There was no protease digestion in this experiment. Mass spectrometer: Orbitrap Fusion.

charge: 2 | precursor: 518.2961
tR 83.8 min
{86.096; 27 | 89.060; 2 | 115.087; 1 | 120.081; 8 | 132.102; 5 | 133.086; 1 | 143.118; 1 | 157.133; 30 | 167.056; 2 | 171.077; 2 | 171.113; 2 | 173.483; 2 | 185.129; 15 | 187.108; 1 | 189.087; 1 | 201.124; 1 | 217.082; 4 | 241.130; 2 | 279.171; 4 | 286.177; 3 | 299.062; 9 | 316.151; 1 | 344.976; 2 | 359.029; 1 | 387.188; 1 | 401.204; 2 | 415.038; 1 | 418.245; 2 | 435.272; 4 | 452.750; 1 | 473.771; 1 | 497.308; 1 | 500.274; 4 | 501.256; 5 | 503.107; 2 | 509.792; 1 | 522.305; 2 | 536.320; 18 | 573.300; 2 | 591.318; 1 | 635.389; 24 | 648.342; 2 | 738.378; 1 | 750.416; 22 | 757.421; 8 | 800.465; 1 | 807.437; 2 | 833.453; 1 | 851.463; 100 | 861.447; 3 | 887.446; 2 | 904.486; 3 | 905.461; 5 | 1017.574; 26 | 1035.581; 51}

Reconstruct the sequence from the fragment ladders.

The precursor at m/z 518.2961 with charge 2+ has a neutral mass of 1034.578 Da.

y ions read from the C-terminal end; the starting point is water plus a proton (19.018):
y1 132.102: +113.084 = L/I
y2 279.171: +147.069 = F
y3 435.272: +156.101 = R
y4 536.320: +101.048 = T
y5 635.389: +99.069 = V
y6 750.416: +115.027 = D
y7 851.463: +101.047 = T
Last y -> MH+ (whole peptide): 184.12 = tentatively A + L/I, order unknown

With a proton (1.007) as the starting point, the b ladder from the N-terminus reads:
b2 185.129: +184.122 = tentatively A + L/I, order unknown
b3 286.177: +101.048 = T
b4 401.204: +115.027 = D
b5 500.274: +99.070 = V
b7 757.421: +257.147 = tentatively E + K, or R + T, order unknown
b8 904.486: +147.065 = F
Difference between MH+ less water and the last b ion: 113.09 = L/I

Partial sequence: <gap 184.122>TDVTRFL. Leu and Ile weigh the same, so both are written L.

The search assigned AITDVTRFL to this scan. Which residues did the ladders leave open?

184.122: AI, 184.121 by calculation
The whole peptide comes to 1034.576 Da, against 1034.578 measured.

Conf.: 99%
Ions assigned: 86.096 immonium L/I; 120.081 immonium F; 132.102 y1; 157.133 a2; 185.129 b2; 189.087 int TD-28; 201.124 int VT; 217.082 int TD; 279.171 y2; 286.177 b3; 316.151 int TDV; 401.204 b4; 418.245 y3-17; 435.272 y3; 452.750 b8(2+); 473.771 y8-18(2+); 500.274 b5; 536.320 y4; 635.389 y5; 750.416 y6; 757.421 b7; 833.453 y7-18; 851.463 y7; 904.486 b8; 1035.581 parent